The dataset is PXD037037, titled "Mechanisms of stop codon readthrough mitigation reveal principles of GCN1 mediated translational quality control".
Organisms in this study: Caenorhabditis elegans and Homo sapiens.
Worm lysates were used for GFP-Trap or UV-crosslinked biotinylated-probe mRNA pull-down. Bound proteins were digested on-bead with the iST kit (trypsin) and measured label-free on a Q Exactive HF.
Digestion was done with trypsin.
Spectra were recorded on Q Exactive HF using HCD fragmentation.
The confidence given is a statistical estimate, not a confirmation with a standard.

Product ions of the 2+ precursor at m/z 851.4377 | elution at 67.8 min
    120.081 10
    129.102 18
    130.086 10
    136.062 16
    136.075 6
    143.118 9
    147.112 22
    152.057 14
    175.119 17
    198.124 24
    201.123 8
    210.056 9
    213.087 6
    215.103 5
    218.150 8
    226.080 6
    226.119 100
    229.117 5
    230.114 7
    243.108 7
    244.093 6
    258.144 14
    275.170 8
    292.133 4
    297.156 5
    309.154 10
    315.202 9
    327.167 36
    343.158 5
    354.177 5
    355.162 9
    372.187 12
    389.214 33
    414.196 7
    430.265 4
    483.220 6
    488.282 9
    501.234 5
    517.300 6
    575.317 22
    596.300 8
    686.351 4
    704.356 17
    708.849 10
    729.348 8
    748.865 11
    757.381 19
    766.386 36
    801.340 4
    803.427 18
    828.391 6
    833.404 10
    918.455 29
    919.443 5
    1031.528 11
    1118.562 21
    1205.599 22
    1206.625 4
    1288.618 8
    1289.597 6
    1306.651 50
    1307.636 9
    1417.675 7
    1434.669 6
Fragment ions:
147.11 → y1 +K
275.17 → y2 +Q
389.21 → y3 +N
488.28 → y4 +V
575.32 → y5 +S
704.36 → y6 +E
803.43 → y7 +V
918.46 → y8 +D
1031.53 → y9 +I
1118.56 → y10 +S
1205.60 → y11 +S
1306.65 → y12 +T
766.39 → y14^2 +PQ
129.10 → y1-H2O
130.09 → y1-NH3
258.14 → y2-NH3
372.19 → y3-NH3
686.35 → y6-H2O
1288.62 → y12-H2O
1417.68 → y13-NH3
708.85 → y13-H2O^2
757.38 → y14-H2O^2
143.12 → a2
198.12 → internal PQ-CO
201.12 → internal SI
215.10 → internal DV
226.12 → internal PQ
229.12 → internal ID
230.11 → internal QT
243.11 → internal NQ
297.16 → internal APQ
309.15 → internal PQT-H2O
327.17 → internal PQT
414.20 → internal PQTS
Putative peptide: VAPQTSSIDVESVNQK
Confidence: 0.99
PTMs: none
Calculated monoisotopic mass: 1700.8581 Da
Precursor error: +1.6 ppm
Share of listed intensity explained: 73%
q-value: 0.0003
Protein: FHA domain-containing protein (edc-4, A0A8S4QCB9)
Position in protein: 514-529
Protein's organism: Caenorhabditis elegans
Neutral mass: 1700.861 Da